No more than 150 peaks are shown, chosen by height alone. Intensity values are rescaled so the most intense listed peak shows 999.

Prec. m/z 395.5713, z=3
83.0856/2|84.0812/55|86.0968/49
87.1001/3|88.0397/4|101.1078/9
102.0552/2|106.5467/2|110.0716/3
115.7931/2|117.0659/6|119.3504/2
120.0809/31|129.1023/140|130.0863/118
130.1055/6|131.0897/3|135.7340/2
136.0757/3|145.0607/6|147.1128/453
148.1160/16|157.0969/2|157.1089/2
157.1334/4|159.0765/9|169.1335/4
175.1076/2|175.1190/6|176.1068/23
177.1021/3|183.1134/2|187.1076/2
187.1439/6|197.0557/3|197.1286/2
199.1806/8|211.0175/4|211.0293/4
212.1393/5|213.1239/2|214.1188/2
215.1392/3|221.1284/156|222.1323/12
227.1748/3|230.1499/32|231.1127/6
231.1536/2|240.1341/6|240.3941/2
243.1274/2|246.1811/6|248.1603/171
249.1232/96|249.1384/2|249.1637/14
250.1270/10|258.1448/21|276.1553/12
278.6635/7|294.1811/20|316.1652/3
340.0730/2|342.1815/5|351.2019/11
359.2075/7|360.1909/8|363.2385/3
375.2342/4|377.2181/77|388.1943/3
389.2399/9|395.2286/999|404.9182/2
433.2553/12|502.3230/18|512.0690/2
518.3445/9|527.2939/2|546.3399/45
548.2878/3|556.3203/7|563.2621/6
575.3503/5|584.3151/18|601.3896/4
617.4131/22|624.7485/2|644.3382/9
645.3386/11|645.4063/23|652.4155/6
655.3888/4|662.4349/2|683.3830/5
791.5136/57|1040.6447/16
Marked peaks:
147.1128  y1
129.1023  y1-H2O
130.0863  y1-NH3
84.0812  imm(K-NH3)
86.0968  imm(L/I)
258.1448  y2-H2O
502.3230  y4
584.3151  b6
1040.6447  y9
148.1160  y1 isotope
276.1553  y2
389.2399  y3
101.1078  imm(K)
556.3203  a6
145.0607  b2
130.1055  y1-H2O isotope
117.0659  a2
683.3830  b7
601.3896  y5
655.3888  a7
87.1001  imm(L/I) isotope
131.0897  y1-NH3 isotope
388.1943  b4
102.0552  imm(E)
243.1274  b5++
Candidates, best first: {"GSSRPVVLIEK": "99%"}
Modifications: none | Chemical formula: C52H93N15O16 | Monoisotopic mass: 1183.6925 Da | Mass error: -0.3 ppm | Protein match: Calcineurin-like phosphoesterase domain-containing protein (NCAV_1594, A0A2K5ASY1) | Position in protein: 429-439 | Measured neutral mass: 1183.692 Da

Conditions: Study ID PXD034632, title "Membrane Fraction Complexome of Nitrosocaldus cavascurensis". Species: Candidatus Nitrosocaldus cavascurensis. Conditions of this sample: material: cell membrane fraction; medium: freshwater medium with 1 mM ammonium chloride and 1 mM pyruvate; setting: bioreactor batch culture at 68 °C, pH 7.0; extract: n-dodecyl-beta-D-maltoside solubilized membrane proteins, blue-native PAGE gel bands. Cleavage enzyme: trypsin. Measurements were performed with Q Exactive HF as the instrument. Charge deconvolution was applied to those fragments whose charge was readable.